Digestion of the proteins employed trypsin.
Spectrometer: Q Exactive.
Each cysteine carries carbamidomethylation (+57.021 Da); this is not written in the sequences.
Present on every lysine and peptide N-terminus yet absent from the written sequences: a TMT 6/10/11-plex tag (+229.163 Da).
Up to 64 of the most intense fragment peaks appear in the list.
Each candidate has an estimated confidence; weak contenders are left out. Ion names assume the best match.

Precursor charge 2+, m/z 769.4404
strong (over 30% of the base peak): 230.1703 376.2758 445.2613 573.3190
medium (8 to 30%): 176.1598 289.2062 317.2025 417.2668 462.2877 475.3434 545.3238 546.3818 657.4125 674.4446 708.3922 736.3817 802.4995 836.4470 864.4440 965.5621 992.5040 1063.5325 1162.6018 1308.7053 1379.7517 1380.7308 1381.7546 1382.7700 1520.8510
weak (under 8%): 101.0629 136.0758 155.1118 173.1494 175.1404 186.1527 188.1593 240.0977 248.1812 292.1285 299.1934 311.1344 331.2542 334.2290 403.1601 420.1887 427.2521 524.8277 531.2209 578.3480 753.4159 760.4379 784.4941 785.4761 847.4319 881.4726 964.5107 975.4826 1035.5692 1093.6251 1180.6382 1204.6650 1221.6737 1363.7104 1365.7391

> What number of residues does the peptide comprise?
It contains 9 residues.

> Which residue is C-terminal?
K, that is, lysine.

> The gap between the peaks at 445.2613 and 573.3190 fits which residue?
A gap of 128.0577 fits glutamine (Q), residue mass 128.0586.

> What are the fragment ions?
{"376.2758": "y1", "475.3434": "y2", "546.3818": "y3", "674.4446": "y4", "802.4995": "y5", "965.5621": "y6", "1093.6251": "y7", "1221.6737": "y8", "317.2025": "b1", "445.2613": "b2", "573.3190": "b3", "736.3817": "b4", "864.4440": "b5", "992.5040": "b6", "1063.5325": "b7", "1162.6018": "b8", "657.4125": "y4-NH3", "785.4761": "y5-NH3", "1204.6650": "y8-NH3", "427.2521": "b2-H2O", "975.4826": "b6-NH3", "289.2062": "a1", "417.2668": "a2", "545.3238": "a3", "708.3922": "a4", "836.4470": "a5", "964.5107": "a6", "760.4379": "parent-H2O++", "292.1285": "internal QY", "420.1887": "internal QQY", "136.0758": "immonium Y", "230.1703": "cleaved tag"}

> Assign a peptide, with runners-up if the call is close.
SQQYQQAVK - almost certain

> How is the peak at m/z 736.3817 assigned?
m/z 736.3817 is assigned as b4, that is, the first 4 residues (SQQY), charge 1+.

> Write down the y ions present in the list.
y1, y2, y3, y4, y5, y6, y7 and y8.

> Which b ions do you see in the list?
b1, b2, b3, b4, b5, b6, b7 and b8.

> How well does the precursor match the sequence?
Calc. m/z 769.4406, error -0.2 ppm.